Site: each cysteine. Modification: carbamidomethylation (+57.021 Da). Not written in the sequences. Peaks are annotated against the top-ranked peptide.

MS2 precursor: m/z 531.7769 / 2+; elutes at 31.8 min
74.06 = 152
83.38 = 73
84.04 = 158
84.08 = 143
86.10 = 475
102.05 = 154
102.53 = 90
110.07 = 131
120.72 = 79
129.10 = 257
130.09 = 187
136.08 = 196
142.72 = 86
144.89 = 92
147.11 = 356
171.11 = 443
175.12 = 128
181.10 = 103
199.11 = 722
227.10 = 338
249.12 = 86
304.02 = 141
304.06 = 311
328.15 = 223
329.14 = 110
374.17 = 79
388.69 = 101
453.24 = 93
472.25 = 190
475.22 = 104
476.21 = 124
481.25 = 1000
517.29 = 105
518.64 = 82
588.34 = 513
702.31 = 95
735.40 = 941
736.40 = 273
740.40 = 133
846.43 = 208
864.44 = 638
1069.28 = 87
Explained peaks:
a(1): 74.06
imm. E-H2O: 84.04
imm. K-NH3: 84.08
imm. L/I: 86.10
imm. E: 102.05
y(1)-H2O: 129.10
y(1)-NH3: 130.09
y(1): 147.11
a(2): 171.11
b(2)-H2O: 181.10
b(2): 199.11
internal PE: 227.10
b(3): 328.15
internal AEQ: 329.14
internal PEF: 374.17
y(8)-H2O^2+: 472.25
b(4): 475.22
internal FAEQ: 476.21
y(8)^2+: 481.25
y(4): 517.29
y(5): 588.34
y(6): 735.40
y(7)-H2O: 846.43
y(7): 864.44
Candidate sequences:
  TPEFAEQIK | very strong, 99%
Molecular formula: C48H75N11O16
Mass error: -0.1 ppm
Explained intensity: 77%
Cleavages seen: 6 of 8
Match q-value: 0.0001
Protein: Alba 2 (TGME49_218820, A0A125YFQ8)
Organism: Toxoplasma gondii
Precursor neutral mass: 1061.539 Da
Stretches of unproven order: E6-I8

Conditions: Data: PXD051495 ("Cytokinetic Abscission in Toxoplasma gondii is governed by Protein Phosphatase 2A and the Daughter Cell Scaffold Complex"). Sampled organism(s): Toxoplasma gondii. Enzymatic digestion was performed using trypsin. Spectra from Q Exactive HF.